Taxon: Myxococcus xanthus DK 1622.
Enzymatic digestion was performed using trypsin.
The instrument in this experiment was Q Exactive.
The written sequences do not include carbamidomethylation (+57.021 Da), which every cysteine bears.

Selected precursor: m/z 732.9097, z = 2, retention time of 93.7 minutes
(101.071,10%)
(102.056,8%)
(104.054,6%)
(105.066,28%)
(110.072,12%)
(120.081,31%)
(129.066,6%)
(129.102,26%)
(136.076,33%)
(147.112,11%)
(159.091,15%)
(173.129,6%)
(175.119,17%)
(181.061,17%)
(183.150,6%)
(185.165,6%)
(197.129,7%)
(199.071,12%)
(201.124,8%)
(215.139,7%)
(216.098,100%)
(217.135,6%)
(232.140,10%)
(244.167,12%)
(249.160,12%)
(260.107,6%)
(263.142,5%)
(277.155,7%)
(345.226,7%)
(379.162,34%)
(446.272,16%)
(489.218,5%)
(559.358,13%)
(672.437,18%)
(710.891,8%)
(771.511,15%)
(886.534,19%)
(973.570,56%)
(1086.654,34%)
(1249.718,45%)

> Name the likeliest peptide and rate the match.
1) SQYLSDVLLTLGR [almost certain, 99%]

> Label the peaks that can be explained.
ion	m/z
imm. Q	101.071
imm. Y	136.076
LS-28 internal	173.129
y1	175.119
LT-18 internal	197.129
b2-17	199.071
LS internal	201.124
LT internal	215.139
b2	216.098
y2	232.140
YL-28 internal	249.160
YL internal	277.155
y3	345.226
b3	379.162
y4	446.272
y5	559.358
y6	672.437
y7	771.511
y8	886.534
y9	973.570
y10	1086.654
y11	1249.718

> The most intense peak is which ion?
At m/z 216.098: b2, corresponding to the first 2 residues (SQ), charge 1+.

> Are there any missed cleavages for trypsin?
No, none.

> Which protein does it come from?
Tetratricopeptide repeat protein (MXAN_1327, Q1DCN9), residues 667 to 679.